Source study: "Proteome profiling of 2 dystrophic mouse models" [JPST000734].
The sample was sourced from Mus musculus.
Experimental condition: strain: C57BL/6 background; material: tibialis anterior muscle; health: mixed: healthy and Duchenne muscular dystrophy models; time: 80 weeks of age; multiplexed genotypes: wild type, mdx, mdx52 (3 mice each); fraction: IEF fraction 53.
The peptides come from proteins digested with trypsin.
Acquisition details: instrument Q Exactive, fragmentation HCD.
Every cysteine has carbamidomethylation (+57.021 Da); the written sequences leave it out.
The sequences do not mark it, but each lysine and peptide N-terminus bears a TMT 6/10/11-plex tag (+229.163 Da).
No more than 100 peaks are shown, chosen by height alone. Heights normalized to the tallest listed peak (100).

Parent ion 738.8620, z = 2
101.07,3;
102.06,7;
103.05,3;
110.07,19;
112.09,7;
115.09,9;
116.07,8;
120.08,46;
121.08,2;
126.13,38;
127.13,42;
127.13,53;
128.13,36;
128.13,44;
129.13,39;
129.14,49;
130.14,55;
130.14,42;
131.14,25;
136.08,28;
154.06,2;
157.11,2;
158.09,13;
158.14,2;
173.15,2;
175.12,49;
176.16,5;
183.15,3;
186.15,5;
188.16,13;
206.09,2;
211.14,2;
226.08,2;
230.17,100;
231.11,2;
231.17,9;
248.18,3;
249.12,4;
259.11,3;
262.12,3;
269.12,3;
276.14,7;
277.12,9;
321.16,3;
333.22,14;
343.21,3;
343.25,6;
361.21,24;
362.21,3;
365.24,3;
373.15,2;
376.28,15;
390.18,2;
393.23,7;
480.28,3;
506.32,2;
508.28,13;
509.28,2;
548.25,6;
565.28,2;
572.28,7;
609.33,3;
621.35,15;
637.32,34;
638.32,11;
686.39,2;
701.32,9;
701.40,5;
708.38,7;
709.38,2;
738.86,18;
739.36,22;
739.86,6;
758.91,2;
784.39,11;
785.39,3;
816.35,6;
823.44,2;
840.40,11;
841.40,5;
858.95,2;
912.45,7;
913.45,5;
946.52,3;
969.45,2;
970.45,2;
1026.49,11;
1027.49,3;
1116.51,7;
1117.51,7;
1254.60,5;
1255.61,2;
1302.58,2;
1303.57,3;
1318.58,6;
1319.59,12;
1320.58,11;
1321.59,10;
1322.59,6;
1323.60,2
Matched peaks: 175.12: y1, 565.28: y4, 840.40: y6, 969.45: y7, 1116.51: y8, 361.21: b1, 508.28: b2, 637.32: b3, 784.39: b4, 912.45: b5, 1026.49: b6, 157.11: y1-H2O, 158.09: y1-NH3, 548.25: y4-NH3, 333.22: a1, 480.28: a2, 609.33: a3, 738.86: precursor^2, 390.18: internal FQN, 101.07: imm. Q, 102.06: imm. E, 112.09: imm. R-NH3, 120.08: imm. F, 230.17: cleaved tag, 126.13: tag reporter, 127.13: tag reporter, 127.13: tag reporter, 128.13: tag reporter, 128.13: tag reporter, 129.13: tag reporter, 129.14: tag reporter, 130.14: tag reporter, 130.14: tag reporter, 131.14: tag reporter, 121.08: imm. F M+1, 231.17: cleaved tag M+1, 362.21: b1 M+1, 509.28: b2 M+1, 638.32: b3 M+1, 739.36: precursor^2 M+1, 739.86: precursor^2 M+2, 785.39: b4 M+1, 841.40: y6 M+1, 913.45: b5 M+1, 970.45: y7 M+1, 1027.49: b6 M+1, 1117.51: y8 M+1
Peptide call: MFEFQNFER
Chance of being right: 99%
Modified residues: only the fixed ones
Elemental formula: C65[13C]4H98N15[15N]O18S
Precursor error: +1.6 ppm
Cleavages seen: 7 of 8
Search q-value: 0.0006
Source protein: Mitofusin-2 (Mfn2, Q80U63)
Location: 335-343
Protein's organism: Mus musculus
Measured neutral mass: 1475.709 Da